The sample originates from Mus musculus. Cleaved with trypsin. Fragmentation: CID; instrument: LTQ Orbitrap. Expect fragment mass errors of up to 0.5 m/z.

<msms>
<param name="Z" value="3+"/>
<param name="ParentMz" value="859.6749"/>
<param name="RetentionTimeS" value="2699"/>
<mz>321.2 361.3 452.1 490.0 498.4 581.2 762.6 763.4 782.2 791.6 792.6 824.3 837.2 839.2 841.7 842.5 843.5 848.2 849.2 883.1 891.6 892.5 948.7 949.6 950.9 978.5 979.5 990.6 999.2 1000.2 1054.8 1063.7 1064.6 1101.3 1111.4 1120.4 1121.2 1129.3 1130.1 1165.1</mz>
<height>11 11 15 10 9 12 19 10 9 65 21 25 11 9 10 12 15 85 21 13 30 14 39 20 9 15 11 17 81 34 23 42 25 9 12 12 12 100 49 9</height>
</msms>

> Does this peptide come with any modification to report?
Yes - carbamidomethylation on C1 and carbamidomethylation on C2.

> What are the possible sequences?
C[Carbamidomethyl]C[Carbamidomethyl]METNSLGNTSDESETYHWR - very strong

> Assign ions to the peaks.
1129.3 = y(19)++ | 848.2 = y(14)++ | 999.2 = y(17)++ | 791.6 = y(13)++ | 1063.7 = y(18)++ | 948.7 = y(16)++ | 891.6 = y(15)++ or y(6) | 762.6 = y(5) | 978.5 = y(7) | 452.1 = b(3) | 581.2 = b(4) | 979.5 = y(7) isotope | 361.3 = y(2) | 321.2 = b(2) | 763.4 = y(5) isotope | 490.0 = y(7)++ | 498.4 = y(3)

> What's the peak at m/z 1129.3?
The identity of the m/z 1129.3 peak is y(19)++: the last 19 residues (METNSLGNTSDESETYHWR), charge 2+.

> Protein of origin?
DmX-like protein 2 (Dmxl2, Q8BPN8), residues 1030 to 1050.

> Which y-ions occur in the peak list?
y2, y3, y5, y7, y13, y14, y16, y17, y18 and y19.

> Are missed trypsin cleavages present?
No site was missed.